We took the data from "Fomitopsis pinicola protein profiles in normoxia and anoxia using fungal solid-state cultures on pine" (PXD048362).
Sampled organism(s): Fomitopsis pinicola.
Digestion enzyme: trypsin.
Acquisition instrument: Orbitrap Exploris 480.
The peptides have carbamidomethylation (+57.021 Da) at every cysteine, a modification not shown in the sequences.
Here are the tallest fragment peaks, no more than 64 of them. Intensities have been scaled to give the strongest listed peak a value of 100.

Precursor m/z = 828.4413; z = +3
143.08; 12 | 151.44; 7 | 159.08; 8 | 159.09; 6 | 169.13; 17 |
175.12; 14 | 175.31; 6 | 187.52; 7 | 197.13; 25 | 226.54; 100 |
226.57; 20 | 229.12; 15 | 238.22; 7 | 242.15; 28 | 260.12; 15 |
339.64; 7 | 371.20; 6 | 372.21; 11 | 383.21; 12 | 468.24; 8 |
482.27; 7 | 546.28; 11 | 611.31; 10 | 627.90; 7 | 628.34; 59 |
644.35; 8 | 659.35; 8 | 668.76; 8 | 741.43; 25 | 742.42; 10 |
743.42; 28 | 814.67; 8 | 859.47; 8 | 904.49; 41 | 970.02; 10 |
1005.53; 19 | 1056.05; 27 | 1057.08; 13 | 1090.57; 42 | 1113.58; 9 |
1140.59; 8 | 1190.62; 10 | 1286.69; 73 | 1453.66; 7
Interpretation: TGTITAENLVLEGVAGVDPSDRLR
Estimated probability: 90%
Lower-ranked matches: -
Modified residues: none | Calculated mass: 2482.3027 Da | Intensity explained: 24% | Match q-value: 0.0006 | Protein: Endoplasmic reticulum Ca-transporting P-type ATPase (FOMPIDRAFT_162650, S8E5Z6) | Location: 483-506 | Observed mass: 2482.302 Da | Residues the ladder does not order: T1-G2, E7-D18, P19-L23
Explained peaks:
159.08  b2+
175.12  y1+
260.12  b3+
372.21  y6++
628.34  y5-H2O+
743.42  y6+
970.02  y18++
1005.53  y19++
1056.05  y20++
Looks chimeric with: AAVEPVWYLPGVAER (2+), giving b2+ 143.08, b3+ 242.15, b5+ 468.24, y7+ 741.43, y8+ 904.49, y9+ 1090.57, y11+ 1286.69